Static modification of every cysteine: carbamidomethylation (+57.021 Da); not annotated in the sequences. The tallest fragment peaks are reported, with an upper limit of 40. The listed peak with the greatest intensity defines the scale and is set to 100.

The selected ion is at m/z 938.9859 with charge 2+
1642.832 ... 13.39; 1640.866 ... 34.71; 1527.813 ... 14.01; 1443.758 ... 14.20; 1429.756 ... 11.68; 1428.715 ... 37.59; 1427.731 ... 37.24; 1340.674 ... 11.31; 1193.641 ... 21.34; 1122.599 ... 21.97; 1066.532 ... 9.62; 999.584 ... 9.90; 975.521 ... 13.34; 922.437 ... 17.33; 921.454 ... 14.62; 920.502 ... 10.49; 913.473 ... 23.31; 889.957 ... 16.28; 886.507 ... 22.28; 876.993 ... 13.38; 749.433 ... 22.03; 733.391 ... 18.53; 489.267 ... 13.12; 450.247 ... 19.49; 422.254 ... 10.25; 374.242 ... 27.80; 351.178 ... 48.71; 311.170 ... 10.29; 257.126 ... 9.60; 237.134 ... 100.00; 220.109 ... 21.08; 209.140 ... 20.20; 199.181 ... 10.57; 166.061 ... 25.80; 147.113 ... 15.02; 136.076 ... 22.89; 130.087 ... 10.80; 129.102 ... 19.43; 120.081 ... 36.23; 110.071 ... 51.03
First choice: VHNVSFAFELMLDGGLK [99%]
Modifications: none; Formula: C86H133N21O24S; Theoretical neutral mass: 1875.9553 Da; Matched intensity: 60%; Bonds covered: 11 of 16; Taxon: Homo sapiens; Neutral mass: 1875.957 Da; Order not shown by the fragments: V1-H2, E9-L10, M11-L12, G14-L16
Peak identities:
  110.071 immonium H
  120.081 immonium F
  129.102 y_1-H2O
  130.087 y_1-NH3
  147.113 y_1
  209.140 a_2
  237.134 b_2
  351.178 b_3
  374.242 y_4
  422.254 a_4
  450.247 b_4
  489.267 y_5
  733.391 y_7
  975.521 y_9
  1122.599 y_10
  1193.641 y_11
  1340.674 y_12
  1427.731 y_13
  1640.866 y_15

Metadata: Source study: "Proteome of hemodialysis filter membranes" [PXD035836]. Sample source (organism): Homo sapiens. Experimental condition: material: hemodialysis membrane eluate; clinical group: end stage renal disease; treatment: hemodialysis; extract: chaotropic buffer elution; time: day 9; method: Orbitrap Exploris 480 with FAIMS. Protease: trypsin. How were the ions fragmented? By HCD.